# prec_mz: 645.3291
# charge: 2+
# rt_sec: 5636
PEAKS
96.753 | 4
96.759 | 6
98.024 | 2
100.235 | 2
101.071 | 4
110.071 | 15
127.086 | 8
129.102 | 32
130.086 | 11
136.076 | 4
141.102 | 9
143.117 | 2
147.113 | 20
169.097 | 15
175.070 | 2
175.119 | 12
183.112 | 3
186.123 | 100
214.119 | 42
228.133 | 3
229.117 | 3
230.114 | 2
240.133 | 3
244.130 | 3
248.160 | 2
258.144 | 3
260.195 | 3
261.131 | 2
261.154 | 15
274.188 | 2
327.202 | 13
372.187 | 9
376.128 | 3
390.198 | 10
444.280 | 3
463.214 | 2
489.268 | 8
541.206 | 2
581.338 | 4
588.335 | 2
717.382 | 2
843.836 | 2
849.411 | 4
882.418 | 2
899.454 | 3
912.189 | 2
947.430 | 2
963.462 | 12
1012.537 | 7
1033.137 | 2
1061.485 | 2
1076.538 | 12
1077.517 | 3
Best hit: NVLNNM[+15.9949]VVENK, probability 0.99
PTMs: oxidation on M6
Formula: C53H92N16O19S
Calculated monoisotopic mass: 1288.6445 Da
Mass error: -0.7 ppm
Intensity explained: 70%
From protein: Translocon-associated protein subunit beta (TRIADDRAFT_61383, B3SAU5)
Position in protein: 11-21
Measured neutral mass: 1288.644 Da
Residues the ladder does not order: N1-V2, N5-M6
Assignments:
ion	m/z
y1+	147.11
y2+	261.15
y3+	390.20
y4+	489.27
y5+	588.34
y7+	849.41
y8+	963.46
y9+	1076.54
b2+	214.12
b3+	327.20
y1-H2O+	129.10
y1-NH3+	130.09
y2-NH3+	244.13
y3-H2O+	372.19
y8-CH4SO+	899.45
y9-CH4SO+	1012.54
a2+	186.12
int LN	228.13
int VE	229.12
int NNM[+15.9949]	376.13

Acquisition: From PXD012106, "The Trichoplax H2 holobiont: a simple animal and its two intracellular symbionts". Biological source: Trichoplax sp. H2. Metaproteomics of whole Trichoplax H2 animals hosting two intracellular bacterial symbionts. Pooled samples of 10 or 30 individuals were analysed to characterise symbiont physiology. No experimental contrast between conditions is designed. Experimental condition: material: whole animals. The protein sample was treated with trypsin for digestion. Instrument and fragmentation method: Q Exactive, HCD.